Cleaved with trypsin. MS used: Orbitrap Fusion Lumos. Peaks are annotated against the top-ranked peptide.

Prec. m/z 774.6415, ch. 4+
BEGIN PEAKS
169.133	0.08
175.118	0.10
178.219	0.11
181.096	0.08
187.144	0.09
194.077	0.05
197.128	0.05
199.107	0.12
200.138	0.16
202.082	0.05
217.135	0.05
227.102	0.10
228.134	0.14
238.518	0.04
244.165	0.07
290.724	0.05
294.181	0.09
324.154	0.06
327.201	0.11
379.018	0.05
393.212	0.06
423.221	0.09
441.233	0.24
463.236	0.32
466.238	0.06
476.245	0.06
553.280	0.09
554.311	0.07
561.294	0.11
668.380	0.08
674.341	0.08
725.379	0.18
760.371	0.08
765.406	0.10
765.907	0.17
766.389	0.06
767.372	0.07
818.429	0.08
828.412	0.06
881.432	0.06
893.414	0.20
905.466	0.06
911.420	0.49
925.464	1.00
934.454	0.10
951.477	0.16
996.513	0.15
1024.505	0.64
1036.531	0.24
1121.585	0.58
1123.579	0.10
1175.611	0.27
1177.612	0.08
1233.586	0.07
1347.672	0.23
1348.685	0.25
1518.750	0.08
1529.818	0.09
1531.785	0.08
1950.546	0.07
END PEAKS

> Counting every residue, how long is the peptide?
29 residues.

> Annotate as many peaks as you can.
175.118 y1 +R
668.380 y6
828.412 y7 +C(+57.02)
925.464 y8 +P
463.236 y8++
1121.585 y10 +PV
1347.672 y12 +PE
674.341 y12++
1518.750 y14 +GN
466.238 b4
553.280 b5 +S
767.372 b7 +VD
911.420 b9 +SG
1024.505 b10 +I
561.294 b11++ +P
1036.531 b20++
1233.586 y11-NH3
893.414 b9-H2O
996.513 a10
169.133 int. PV-CO
181.096 int. PT-H2O
197.128 int. PV
199.107 int. PT
227.102 int. PE
294.181 int. PVP
324.154 int. PEP
423.221 int. PEPV
441.233 int. PTLE
1348.685 y12 isotope

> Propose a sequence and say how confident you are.
HSLQSVDSGIPTLEIGNPEPVPC(+57.02)SAVHVR
Est. probability: 99%

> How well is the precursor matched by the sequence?
With a calculated m/z of 774.6449, the error comes to -4.4 ppm.

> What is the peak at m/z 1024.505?
m/z 1024.505 is identified as b10, representing the first 10 residues (HSLQSVDSGI), charge 1+.

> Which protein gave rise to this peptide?
TBC1 domain family member 14 (TBC1D14, Q9P2M4), residues 59 to 87.